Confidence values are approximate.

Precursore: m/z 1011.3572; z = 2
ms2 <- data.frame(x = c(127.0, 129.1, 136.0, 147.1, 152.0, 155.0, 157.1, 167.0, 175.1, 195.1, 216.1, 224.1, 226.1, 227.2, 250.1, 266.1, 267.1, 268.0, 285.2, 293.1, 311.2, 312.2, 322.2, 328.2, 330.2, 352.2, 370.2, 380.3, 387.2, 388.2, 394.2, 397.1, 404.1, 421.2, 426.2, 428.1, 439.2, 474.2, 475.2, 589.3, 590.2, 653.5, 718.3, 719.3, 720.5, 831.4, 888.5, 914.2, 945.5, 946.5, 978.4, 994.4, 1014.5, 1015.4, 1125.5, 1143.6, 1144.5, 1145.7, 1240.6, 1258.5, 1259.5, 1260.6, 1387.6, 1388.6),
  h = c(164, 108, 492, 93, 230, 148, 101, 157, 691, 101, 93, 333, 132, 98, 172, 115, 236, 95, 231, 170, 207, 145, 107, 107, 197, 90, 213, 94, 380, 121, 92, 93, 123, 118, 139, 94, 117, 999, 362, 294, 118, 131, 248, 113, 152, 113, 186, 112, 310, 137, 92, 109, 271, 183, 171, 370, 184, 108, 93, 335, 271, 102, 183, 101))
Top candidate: GPS[Phospho]SQEDES[Phospho]GGLEDSPDR (high) / GPSS[Phospho]QEDES[Phospho]GGLEDSPDR (very low)
Mods: phosphorylation on S3 and phosphorylation on S9; Error: +3.1 ppm; Bonds covered: 10 of 17; Protein match: Band 4.1-like protein 1 (Epb41l1, Q9Z2H5); Protein positions: 663-680; Organism: Mus musculus; Measured neutral mass: 2020.700 Da; Residues whose order the peaks leave open: G1-P2, S4-S9, P16-D17
Fragment annotation under the best match:
127.0 → a(2)
155.0 → b(2)
157.1 → y(1)-H2O
175.1 → y(1)
224.1 → b(3)-H3PO4
311.2 → b(4)-H3PO4
322.2 → b(3)
370.2 → y(3)-NH3
387.2 → y(3)
388.2 → y(3) M+1
439.2 → b(5)-H3PO4
474.2 → y(4)
475.2 → y(4) M+1
589.3 → y(5)
590.2 → y(5) M+1
718.3 → y(6)
719.3 → y(6) M+1
831.4 → y(7)
888.5 → y(8)
945.5 → y(9)
946.5 → y(9) M+1
1014.5 → y(10)-H3PO4
1015.4 → y(10)-H3PO4 M+1
1143.6 → y(11)-H3PO4
1144.5 → y(11)-H3PO4 M+1
1258.5 → y(12)-H3PO4
1259.5 → y(12)-H3PO4 M+1
1387.6 → y(13)-H3PO4
1388.6 → y(13)-H3PO4 M+1

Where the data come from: The origin of the sample is Mus musculus. Acquired on Orbitrap Fusion Lumos. Fragment masses are of low resolution, good to about 0.5 m/z.